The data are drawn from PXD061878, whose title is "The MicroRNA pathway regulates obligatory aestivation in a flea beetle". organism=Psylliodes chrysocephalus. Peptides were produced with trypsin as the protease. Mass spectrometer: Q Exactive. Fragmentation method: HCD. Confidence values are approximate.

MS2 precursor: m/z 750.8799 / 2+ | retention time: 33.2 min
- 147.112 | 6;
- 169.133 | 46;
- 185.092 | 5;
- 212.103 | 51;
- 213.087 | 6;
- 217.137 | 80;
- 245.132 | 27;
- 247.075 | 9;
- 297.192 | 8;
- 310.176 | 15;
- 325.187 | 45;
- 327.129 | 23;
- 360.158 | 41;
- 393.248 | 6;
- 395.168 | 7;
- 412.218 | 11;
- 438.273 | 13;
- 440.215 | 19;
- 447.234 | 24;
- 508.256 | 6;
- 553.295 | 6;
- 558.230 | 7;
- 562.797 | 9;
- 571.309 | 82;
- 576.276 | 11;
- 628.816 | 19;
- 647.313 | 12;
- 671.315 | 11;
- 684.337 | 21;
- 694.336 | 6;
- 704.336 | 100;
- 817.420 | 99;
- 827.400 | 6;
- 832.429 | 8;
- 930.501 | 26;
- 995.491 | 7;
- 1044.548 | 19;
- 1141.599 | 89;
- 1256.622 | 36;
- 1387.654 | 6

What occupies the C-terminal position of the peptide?
Lysine, symbol K.

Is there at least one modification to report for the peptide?
No, nothing to report.

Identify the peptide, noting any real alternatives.
IMDPNIIGAEHYK
Assignment confidence: firm

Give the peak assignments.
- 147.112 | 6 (y1);
- 169.133 | 46 (unassigned);
- 185.092 | 5 (int DP-CO);
- 212.103 | 51 (int PN);
- 213.087 | 6 (int DP);
- 217.137 | 80 (a2);
- 245.132 | 27 (b2);
- 247.075 | 9 (int MD);
- 297.192 | 8 (unassigned);
- 310.176 | 15 (y2);
- 325.187 | 45 (int PNI);
- 327.129 | 23 (int DPN);
- 360.158 | 41 (b3);
- 393.248 | 6 (unassigned);
- 395.168 | 7 (int GAEH);
- 412.218 | 11 (unassigned);
- 438.273 | 13 (int PNII);
- 440.215 | 19 (int DPNI);
- 447.234 | 24 (y3);
- 508.256 | 6 (unassigned);
- 553.295 | 6 (unassigned);
- 558.230 | 7 (unassigned);
- 562.797 | 9 (unassigned);
- 571.309 | 82 (y10++);
- 576.276 | 11 (y4);
- 628.816 | 19 (y11++);
- 647.313 | 12 (y5);
- 671.315 | 11 (unassigned);
- 684.337 | 21 (b6);
- 694.336 | 6 (y12++);
- 704.336 | 100 (y6);
- 817.420 | 99 (y7);
- 827.400 | 6 (unassigned);
- 832.429 | 8 (unassigned);
- 930.501 | 26 (y8);
- 995.491 | 7 (unassigned);
- 1044.548 | 19 (y9);
- 1141.599 | 89 (y10);
- 1256.622 | 36 (y11);
- 1387.654 | 6 (y12)

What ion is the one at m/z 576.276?
m/z 576.276 is due to y4, that is, the last 4 residues (EHYK), charge 1+.

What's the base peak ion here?
m/z 704.336 corresponds to y6, i.e. the last 6 residues (GAEHYK), charge 1+.

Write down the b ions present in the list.
b2, b3 and b6.